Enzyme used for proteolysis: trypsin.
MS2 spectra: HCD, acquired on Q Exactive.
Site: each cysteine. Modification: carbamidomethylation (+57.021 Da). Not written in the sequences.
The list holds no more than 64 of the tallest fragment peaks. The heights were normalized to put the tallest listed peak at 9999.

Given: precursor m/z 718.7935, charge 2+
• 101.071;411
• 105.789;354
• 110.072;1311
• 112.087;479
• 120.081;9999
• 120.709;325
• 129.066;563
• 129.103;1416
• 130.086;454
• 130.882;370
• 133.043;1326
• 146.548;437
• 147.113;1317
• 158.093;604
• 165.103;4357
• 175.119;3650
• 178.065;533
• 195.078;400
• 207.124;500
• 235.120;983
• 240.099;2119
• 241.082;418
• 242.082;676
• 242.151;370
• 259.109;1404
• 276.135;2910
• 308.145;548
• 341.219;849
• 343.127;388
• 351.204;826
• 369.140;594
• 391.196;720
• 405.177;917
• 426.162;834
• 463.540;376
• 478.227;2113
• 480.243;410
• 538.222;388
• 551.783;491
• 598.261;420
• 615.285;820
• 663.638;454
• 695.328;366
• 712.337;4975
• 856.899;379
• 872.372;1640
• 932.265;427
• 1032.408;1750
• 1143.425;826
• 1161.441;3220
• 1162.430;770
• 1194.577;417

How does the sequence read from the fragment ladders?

The precursor's neutral mass is 1435.572 Da, given m/z 718.7935 and charge 2+.

y series from the C-terminal end, starting value H2O + H+ (19.018):
y1 175.119: +156.101 = R
y3 391.196: +216.077 = possibly D + T, or E + S
y4 478.227: +87.031 = S
y5 615.285: +137.058 = H
y6 712.337: +97.052 = P
y7 872.372: +160.035 = C(+57.02)
y8 1032.408: +160.036 = C(+57.02)
y9 1161.441: +129.033 = E
From the last y ion to the whole peptide (MH+): 275.14 = possibly F + Q, or K + M(+15.99)

b ions: N-terminus first, starting mass one proton (1.007):
b2 276.135: +275.128 = possibly F + Q, or K + M(+15.99)
b3 405.177: +129.042 = E

Combined: [275.128]ECCPHS[216.077]R. These steps give only the mass of each gap.

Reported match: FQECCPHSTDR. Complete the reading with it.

Gap 275.128 -> FQ (275.127)
Gap 216.077 -> TD (216.075)
Its calculated mass is 1435.561 Da, and the precursor gives 1435.572.

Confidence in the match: very high, 99%
What each peak is:
175.12	y1
391.20	y3
478.23	y4
615.29	y5
308.15	y5(2+)
712.34	y6
872.37	y7
1032.41	y8
1161.44	y9
276.14	b2
405.18	b3
158.09	y1-17
598.26	y5-17
1143.43	y9-18
259.11	b2-17
207.12	internal PH-28
235.12	internal PH
101.07	imm Q
110.07	imm H
112.09	imm R-17
120.08	imm F
133.04	imm C(cam)